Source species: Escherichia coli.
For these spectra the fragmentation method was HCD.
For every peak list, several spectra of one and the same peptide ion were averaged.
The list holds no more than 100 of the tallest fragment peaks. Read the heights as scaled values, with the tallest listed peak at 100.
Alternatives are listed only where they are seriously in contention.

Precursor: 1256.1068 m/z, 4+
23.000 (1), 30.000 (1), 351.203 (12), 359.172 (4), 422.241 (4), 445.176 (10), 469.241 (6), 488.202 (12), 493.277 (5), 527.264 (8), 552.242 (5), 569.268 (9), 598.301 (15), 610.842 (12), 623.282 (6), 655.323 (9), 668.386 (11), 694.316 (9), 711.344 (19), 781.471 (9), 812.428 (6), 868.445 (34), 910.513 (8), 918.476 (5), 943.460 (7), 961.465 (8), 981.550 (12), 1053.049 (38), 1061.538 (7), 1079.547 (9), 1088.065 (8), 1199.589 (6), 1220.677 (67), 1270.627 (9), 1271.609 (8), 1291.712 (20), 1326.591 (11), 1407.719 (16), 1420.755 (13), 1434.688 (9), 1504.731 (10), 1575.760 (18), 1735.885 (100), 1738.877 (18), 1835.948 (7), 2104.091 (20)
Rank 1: AAPAASFPVMQQAYAAPM[Oxidation]MQQPAQSN[Deamidated]AAAPATVPSMEAPAAAEISGHIVR
ID confidence: 45%
Next best: AAPAASFPVMQQAYAAPMM[Oxidation]QQPAQSN[Deamidated]AAAPATVPSMEAPAAAEISGHIVR [45%]
The fragments leave the site open.
Source protein: Biotin carboxyl carrier protein of acetyl-CoA carboxylase (accB, P0ABD8) | Protein positions: 35-84 | Taxon: Escherichia coli
Explained peaks (top candidate): 359.17 = internal VMQ | 445.18 = internal PSME | 469.24 = b6 | 598.30 = b7-18 | 610.84 = y12^2+ | 655.32 = internal PVMQQA | 668.39 = y6 | 781.47 = y7 | 812.43 = b9 | 868.45 = y17^2+ | 910.51 = y8 | 981.55 = y9 | 1079.55 = y22-17^2+ | 1088.07 = y22^2+ | 1199.59 = b12 | 1220.68 = y12 | 1270.63 = b13 | 1291.71 = y13 | 1420.76 = y14 | 1504.73 = b15 | 1575.76 = b16 | 1735.89 = y17 | 2104.09 = y21